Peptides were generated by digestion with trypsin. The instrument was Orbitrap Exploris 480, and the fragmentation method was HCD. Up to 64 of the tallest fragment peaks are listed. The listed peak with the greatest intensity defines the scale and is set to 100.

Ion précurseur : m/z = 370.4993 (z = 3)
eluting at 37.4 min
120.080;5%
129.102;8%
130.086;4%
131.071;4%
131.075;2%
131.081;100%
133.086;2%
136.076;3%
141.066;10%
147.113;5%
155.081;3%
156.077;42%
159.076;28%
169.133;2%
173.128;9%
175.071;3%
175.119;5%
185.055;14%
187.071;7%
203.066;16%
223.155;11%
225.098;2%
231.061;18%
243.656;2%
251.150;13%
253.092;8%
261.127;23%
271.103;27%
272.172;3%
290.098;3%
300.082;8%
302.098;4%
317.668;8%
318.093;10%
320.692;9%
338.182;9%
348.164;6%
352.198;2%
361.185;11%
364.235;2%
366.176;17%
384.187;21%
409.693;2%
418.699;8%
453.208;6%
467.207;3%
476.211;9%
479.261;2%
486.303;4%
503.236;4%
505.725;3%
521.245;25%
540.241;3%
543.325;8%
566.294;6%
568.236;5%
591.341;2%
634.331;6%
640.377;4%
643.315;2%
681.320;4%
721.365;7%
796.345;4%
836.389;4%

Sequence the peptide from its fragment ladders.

The precursor sits at m/z 370.4993 with charge 3+, so the neutral mass is 1108.476 Da.

y ladder as read from the C-terminus, with water plus a proton (19.018) as the base:
y1 156.077: +137.059 = H
y2 271.103: +115.026 = D
y3 384.187: +113.084 = L/I
y4 521.245: +137.058 = H
y5 634.331: +113.086 = L/I
y6 721.365: +87.034 = S
y7 836.389: +115.024 = D
Going from the last y ion to the whole peptide (MH+): 273.09 = a gap consistent with S + W

From these steps alone: [gap 273.09]DSLHLDH. Any L could be I.

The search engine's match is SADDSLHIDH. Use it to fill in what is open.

The gap of 273.09 is SAD, calculated 273.096.
Its calculated mass is 1108.479 Da, and the precursor gives 1108.476.

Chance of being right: 99%
Peak identities: 156.08 -> y1, 271.10 -> y2, 384.19 -> y3, 521.25 -> y4, 261.13 -> y4 2+, 634.33 -> y5, 317.67 -> y5 2+, 721.37 -> y6, 361.19 -> y6 2+, 836.39 -> y7, 418.70 -> y7 2+, 476.21 -> y8 2+, 159.08 -> b2, 253.09 -> y2-H2O, 366.18 -> y3-H2O, 503.24 -> y4-H2O, 409.69 -> y7-H2O 2+, 467.21 -> y8-H2O 2+, 141.07 -> b2-H2O, 131.08 -> a2, 175.07 -> DS-CO internal, 185.06 -> DS-H2O internal, 187.07 -> AD internal, 203.07 -> DS internal, 223.16 -> LH-CO internal, 231.06 -> DD internal, 251.15 -> LH internal, 300.08 -> DDS-H2O internal, 302.10 -> ADD internal, 318.09 -> DDS internal, 338.18 -> SLH internal, 364.24 -> LHI internal, 453.21 -> DSLH internal, 479.26 -> LHID internal